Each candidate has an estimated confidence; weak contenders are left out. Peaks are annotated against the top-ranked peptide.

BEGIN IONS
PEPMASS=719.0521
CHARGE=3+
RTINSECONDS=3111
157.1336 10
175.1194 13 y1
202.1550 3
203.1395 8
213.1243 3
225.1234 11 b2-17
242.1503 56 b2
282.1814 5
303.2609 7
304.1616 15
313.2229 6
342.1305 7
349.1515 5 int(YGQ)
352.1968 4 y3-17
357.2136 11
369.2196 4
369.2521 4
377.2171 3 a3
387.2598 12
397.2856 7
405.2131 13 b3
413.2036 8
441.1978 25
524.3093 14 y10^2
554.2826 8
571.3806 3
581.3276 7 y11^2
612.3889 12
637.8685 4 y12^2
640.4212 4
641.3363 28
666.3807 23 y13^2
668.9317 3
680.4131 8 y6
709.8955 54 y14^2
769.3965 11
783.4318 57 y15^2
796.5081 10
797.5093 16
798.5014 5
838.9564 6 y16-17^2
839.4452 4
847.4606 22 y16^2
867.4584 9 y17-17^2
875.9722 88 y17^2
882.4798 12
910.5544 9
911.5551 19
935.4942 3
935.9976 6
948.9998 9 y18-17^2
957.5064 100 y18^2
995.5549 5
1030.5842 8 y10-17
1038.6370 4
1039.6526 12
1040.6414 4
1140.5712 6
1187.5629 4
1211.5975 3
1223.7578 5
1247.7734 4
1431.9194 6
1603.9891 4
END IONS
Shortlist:
#1 GK[Propionyl]YGQFSGLNPGGRPITPPR	highly likely
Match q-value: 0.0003
From protein: Serine/threonine-protein phosphatase PP1-alpha catalytic subunit (PPP1CA, P62136)
Measured neutral mass: 2154.134 Da
Order taken from the database: G1-K2, P11-R14, P15-P19

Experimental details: Species sampled: Homo sapiens. Conditions of this sample: strain: U2OS; material: cells (histone gel bands from total extract). Digestion enzyme: trypsin. Acquired on Q Exactive HF with HCD.